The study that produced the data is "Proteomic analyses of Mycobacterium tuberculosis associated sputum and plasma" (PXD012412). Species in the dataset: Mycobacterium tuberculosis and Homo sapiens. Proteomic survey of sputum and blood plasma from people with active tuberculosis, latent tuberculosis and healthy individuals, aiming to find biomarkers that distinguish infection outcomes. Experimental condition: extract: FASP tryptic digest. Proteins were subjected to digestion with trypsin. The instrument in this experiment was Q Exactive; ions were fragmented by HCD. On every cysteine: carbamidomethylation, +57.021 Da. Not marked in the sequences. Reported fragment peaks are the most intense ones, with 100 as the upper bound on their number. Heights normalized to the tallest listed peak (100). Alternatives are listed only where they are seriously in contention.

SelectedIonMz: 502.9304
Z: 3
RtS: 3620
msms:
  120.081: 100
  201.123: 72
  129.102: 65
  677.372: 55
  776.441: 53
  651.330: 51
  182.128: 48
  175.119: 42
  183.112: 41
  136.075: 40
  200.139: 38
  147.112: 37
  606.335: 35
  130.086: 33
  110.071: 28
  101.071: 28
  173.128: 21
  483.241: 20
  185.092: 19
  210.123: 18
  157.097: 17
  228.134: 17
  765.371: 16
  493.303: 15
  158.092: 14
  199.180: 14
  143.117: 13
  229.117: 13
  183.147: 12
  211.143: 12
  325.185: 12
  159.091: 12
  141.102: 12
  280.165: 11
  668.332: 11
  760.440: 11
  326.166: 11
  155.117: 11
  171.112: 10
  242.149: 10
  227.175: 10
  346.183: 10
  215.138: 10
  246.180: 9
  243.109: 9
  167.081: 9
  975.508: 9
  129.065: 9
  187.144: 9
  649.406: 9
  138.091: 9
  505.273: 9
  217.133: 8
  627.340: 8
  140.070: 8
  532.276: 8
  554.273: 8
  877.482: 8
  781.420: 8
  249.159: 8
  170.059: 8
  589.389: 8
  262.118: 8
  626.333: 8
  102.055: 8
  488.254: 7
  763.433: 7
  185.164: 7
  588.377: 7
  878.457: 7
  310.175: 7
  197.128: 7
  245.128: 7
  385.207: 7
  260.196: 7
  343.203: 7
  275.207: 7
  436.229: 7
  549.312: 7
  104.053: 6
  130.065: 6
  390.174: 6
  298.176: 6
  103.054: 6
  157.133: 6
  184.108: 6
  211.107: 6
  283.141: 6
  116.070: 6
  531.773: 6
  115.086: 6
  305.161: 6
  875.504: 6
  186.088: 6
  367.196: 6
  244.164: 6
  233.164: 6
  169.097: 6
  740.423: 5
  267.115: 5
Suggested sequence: FPSLSPLNPAHNGR
Est. probability: 0.99
PTMs: none
Chemical formula: C67H103N21O19
Precursor mass error: -3.0 ppm
Cleavages seen: 10 of 13
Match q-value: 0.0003
From protein: Mucin-5B (MUC5B, Q9HC84)
Species: Homo sapiens
Precursor neutral mass: 1505.769 Da
Specificity: one end was not made by the enzyme
Fragment ions:
110.071: H immonium
120.081: F immonium
158.092: y1-NH3
175.119: y1
217.133: a2
245.128: b2
280.165: PSL-H2O internal
283.141: NPA internal
298.176: PSL internal
325.185: PLN internal
326.166: y6++
346.183: y3
385.207: PSLS internal
483.241: y4
488.254: y9++
531.773: y10++
532.276: b5
554.273: y5
651.330: y6
765.371: y7
878.457: y8
975.508: y9